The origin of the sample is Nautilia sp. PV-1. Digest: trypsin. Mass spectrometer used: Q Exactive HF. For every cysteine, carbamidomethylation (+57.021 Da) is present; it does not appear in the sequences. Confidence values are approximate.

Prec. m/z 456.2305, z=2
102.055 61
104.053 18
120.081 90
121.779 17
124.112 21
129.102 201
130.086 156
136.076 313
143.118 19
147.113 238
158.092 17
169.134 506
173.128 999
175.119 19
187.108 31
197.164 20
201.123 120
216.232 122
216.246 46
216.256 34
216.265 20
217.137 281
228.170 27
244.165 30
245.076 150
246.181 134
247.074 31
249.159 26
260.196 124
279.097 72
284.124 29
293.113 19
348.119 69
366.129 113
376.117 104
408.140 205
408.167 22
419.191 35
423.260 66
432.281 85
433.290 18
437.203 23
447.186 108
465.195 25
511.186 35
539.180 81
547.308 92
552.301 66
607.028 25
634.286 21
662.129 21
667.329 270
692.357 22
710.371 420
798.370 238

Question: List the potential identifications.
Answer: LMDEYIK (secure, 99%)

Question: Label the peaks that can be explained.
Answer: 136.076 imm(Y); 217.137 a2; 667.329 y5; 147.113 y1; 798.370 y6; 408.140 DEY internal; 129.102 y1-H2O; 130.086 y1-NH3; 260.196 y2; 376.117 MDE internal; 539.180 MDEY internal; 423.260 y3; 552.301 y4; 102.055 imm(E); 104.053 imm(M)

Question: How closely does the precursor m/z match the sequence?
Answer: The theoretical value, m/z 456.2308, yields a relative error of -0.6 ppm.